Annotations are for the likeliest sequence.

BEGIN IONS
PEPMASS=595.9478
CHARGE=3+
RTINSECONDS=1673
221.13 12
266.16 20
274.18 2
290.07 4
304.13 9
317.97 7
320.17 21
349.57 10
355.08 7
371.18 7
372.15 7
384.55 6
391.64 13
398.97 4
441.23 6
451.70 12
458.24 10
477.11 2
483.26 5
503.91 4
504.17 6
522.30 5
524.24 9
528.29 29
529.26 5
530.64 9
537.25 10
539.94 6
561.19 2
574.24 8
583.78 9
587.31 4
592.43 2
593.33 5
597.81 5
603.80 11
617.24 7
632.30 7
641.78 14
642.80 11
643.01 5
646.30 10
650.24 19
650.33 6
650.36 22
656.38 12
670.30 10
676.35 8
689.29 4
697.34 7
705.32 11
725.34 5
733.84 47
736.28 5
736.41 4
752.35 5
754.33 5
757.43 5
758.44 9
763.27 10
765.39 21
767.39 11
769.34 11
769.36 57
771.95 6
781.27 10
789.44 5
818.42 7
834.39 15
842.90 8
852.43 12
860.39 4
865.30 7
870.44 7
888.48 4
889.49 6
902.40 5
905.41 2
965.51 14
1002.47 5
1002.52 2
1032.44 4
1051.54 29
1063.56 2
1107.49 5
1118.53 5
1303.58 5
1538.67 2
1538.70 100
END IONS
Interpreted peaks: 221.13 a2, 266.16 y2-H2O, 320.17 b3, 458.24 int(MTKP), 528.29 y4, 583.78 y9++, 632.30 y10-H2O++, 656.38 y5, 705.32 y12++, 725.34 y13-NH3++, 733.84 y13++, 757.43 y6, 769.36 y14++, 834.39 y15-NH3++, 842.90 y15++, 888.48 y7, 1051.54 y8
Peptide: TFAGGADDYMTKPFHK (confidence 99%)
Modified residues: none
Formula: C81H116N20O24S
Monoisotopic mass: 1784.8192 Da
Error: +1.3 ppm
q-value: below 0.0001

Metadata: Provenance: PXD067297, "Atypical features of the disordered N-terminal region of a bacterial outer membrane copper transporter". This sample is of Caulobacter vibrioides NA1000 origin. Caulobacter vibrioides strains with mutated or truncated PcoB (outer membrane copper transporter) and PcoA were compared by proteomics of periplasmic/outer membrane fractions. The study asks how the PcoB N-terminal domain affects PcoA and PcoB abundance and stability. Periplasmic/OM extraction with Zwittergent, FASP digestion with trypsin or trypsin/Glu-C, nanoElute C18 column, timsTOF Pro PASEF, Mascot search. Sample details: strain: NA1000; medium: PYE. The peptides result from digestion with trypsin. Tandem mass spectra were obtained on timsTOF Pro.